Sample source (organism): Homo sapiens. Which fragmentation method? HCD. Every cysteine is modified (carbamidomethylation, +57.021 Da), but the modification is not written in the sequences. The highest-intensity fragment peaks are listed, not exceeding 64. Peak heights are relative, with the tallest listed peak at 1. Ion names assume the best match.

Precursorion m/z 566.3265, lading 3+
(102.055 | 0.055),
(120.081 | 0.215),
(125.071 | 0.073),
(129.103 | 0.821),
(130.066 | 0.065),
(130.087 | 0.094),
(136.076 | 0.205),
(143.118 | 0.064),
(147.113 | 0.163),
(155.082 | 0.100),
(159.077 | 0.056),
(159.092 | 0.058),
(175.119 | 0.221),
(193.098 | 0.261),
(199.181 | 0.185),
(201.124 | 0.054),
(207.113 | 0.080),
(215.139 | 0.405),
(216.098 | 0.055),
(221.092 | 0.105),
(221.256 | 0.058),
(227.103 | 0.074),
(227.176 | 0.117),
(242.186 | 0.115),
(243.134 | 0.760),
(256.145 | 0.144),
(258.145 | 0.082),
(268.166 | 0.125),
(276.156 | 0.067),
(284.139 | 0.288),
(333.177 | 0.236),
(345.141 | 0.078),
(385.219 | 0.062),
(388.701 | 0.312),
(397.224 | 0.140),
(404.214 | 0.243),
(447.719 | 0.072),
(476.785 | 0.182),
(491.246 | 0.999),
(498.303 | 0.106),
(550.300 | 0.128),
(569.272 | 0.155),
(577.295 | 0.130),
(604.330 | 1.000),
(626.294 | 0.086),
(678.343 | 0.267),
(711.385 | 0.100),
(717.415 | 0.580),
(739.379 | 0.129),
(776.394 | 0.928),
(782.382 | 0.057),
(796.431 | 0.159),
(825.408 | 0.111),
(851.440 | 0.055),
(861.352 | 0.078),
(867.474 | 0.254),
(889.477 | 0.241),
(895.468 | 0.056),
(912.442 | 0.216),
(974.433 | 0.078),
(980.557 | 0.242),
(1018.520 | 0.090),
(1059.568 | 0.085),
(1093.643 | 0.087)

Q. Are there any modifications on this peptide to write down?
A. Nope.

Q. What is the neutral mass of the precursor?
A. (m/z − 1.00728) × 3 = 1695.958 Da.

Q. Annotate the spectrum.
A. 147.113 y1 +K | 276.156 y2 +E | 333.177 y3 +G | 404.214 y4 +A | 491.246 y5 +S | 604.330 y6 +L | 717.415 y7 +L | 1059.568 y11 | 242.186 b2 +LK | 867.474 b8 | 980.557 b9 +L | 1093.643 b10 +L | 129.103 y1-H2O | 130.087 y1-NH3 | 258.145 y2-H2O | 216.098 internal SAG | 345.141 internal SAGE | 397.224 internal PWL | 569.272 internal PWLGD | 626.294 internal PWLGDG | 102.055 E immonium | 159.092 W immonium

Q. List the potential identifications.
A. LKPWLGDGLLLSAGEK (99%)

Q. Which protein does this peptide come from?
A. Cytochrome P450 4F3 (CYP4F3, Q08477), residues 128 to 143.

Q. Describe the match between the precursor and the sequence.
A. The mass error is +1.0 ppm, as the calculated m/z is 566.3259.